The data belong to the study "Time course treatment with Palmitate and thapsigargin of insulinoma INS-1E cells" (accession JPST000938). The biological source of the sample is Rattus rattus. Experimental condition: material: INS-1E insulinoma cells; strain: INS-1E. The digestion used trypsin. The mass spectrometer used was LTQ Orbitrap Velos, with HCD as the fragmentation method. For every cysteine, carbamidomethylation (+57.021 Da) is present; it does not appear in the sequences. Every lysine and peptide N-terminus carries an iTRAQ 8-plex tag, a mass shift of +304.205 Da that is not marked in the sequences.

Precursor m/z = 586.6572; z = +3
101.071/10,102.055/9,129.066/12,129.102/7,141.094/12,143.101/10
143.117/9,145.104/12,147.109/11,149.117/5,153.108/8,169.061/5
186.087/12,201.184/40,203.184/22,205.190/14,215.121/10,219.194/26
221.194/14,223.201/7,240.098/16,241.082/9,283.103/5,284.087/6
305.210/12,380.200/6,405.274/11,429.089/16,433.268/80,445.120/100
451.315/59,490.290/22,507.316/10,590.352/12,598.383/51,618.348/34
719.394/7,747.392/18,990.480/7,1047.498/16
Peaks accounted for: 451.315 y(1) | 598.383 y(2) | 433.268 b(1) | 490.290 b(2) | 618.348 b(3) | 747.392 b(4) | 990.480 b(6) | 1047.498 b(7) | 405.274 a(1) | 590.352 a(3) | 719.394 a(4) | 186.087 GQ internal | 101.071 Q immonium | 102.055 E immonium | 305.210 cleaved tag
Peptide: QGQEQDGIFK
P(correct): 99%
Modifications: only the fixed ones; Monoisotopic mass: 1756.9569 Da; Error: -4.1 ppm; Explained intensity: 48%; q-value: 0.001; Precursor neutral mass: 1756.950 Da; Residues the ladder does not order: Q5-D6